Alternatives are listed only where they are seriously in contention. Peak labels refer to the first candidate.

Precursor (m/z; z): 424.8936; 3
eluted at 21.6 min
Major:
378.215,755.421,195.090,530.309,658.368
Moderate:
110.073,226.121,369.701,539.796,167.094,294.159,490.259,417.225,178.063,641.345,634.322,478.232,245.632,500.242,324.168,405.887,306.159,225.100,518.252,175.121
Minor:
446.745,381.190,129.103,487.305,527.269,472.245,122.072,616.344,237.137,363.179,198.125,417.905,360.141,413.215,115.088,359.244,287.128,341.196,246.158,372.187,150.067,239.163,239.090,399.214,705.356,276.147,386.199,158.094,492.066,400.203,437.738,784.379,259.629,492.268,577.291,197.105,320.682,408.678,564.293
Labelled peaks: 175.121 [y1] | 417.225 [y3] | 530.309 [y4] | 658.368 [y5] | 755.421 [y6] | 378.215 [y6^2] | 446.745 [y7^2] | 490.259 [y8^2] | 539.796 [y9^2] | 405.887 [y10^3] | 195.090 [b2] | 294.159 [b3] | 381.190 [b4] | 518.252 [b5] | 259.629 [b5^2] | 372.187 [b7^2] | 158.094 [y1-NH3] | 399.214 [y3-H2O] | 641.345 [y5-NH3] | 369.701 [y6-NH3^2] | 276.147 [b3-H2O] | 363.179 [b4-H2O] | 500.242 [b5-H2O] | 167.094 [a2] | 197.105 [internal SH-CO] | 198.125 [internal PQ-CO] | 225.100 [internal SH] | 226.121 [internal PQ] | 237.137 [internal HV] | 306.159 [internal HVS-H2O] | 324.168 [internal HVS] | 110.073 [imm. H]
Candidate peptides: {"GHVSHPQINQR": "99%"}
Molecular formula: C53H85N21O16
Precursor error: +8.4 ppm
Intensity explained: 78%
Backbone bonds with an ion: 9 of 10
From protein: Transcription factor SOX-6 (SOX6, P35712)
Protein positions: 328-338

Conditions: Organism: Homo sapiens. Protein digestion was performed with trypsin. Fragmentation | HCD.